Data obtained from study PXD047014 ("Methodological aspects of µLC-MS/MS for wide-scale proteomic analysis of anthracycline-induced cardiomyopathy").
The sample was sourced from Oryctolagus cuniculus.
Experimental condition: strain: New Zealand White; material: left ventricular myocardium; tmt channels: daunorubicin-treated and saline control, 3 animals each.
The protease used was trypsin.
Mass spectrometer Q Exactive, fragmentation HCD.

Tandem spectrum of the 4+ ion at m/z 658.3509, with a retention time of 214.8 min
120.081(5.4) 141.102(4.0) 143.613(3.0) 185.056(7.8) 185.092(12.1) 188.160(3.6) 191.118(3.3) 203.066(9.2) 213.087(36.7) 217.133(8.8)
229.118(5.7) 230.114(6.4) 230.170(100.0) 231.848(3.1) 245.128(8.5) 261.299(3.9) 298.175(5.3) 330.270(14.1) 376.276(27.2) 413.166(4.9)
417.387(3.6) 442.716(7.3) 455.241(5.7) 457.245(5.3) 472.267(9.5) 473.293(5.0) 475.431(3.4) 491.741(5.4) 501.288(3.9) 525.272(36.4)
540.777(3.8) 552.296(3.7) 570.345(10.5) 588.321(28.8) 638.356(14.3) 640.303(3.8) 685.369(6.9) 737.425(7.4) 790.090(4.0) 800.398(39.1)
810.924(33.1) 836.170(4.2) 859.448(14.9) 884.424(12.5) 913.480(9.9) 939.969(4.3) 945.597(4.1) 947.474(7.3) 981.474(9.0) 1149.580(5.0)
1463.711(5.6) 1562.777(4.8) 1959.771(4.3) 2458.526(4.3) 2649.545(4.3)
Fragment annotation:
ion	m/z
y1 +K(tmt)	376.276
y2 +C(mmts)	525.272
y3 +L	638.356
y4 +V	737.425
y8	1149.580
y12++	810.924
y13++ +P	859.448
b3 +DDK(tmt)	588.321
b4 +P	685.369
b5 +D	800.398
b6 +L	913.480
b6++	457.245
b15++	947.474
a2	203.066
internal PD-CO	185.092
internal PD	213.087
internal PF-CO	217.133
internal DL	229.118
internal PF	245.128
internal PEAD	413.166
internal PFAR	472.267
internal DK(tmt)	473.293
internal DK(tmt)P	570.345
imm. F	120.081
tag ion	230.170
Putative peptide: DDK(tmt)PDLPPFARPEADVLC(mmts)K(tmt)
Chance of being right: 98%
PTMs: a TMT 6/10/11-plex tag on K3, methylthio (MMTS) blocking on C18 and a TMT 6/10/11-plex tag on K19
Monoisotopic mass: 2629.3650 Da
Precursor mass error: +3.6 ppm
Bond coverage: 10 of 18
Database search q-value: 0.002
Protein match: Albumin (ALB, P49065)
Taxon: Oryctolagus cuniculus
Measured neutral mass: 2629.374 Da
Order not fixed by the main ion series: D1-K3, P8-R11, P12-D15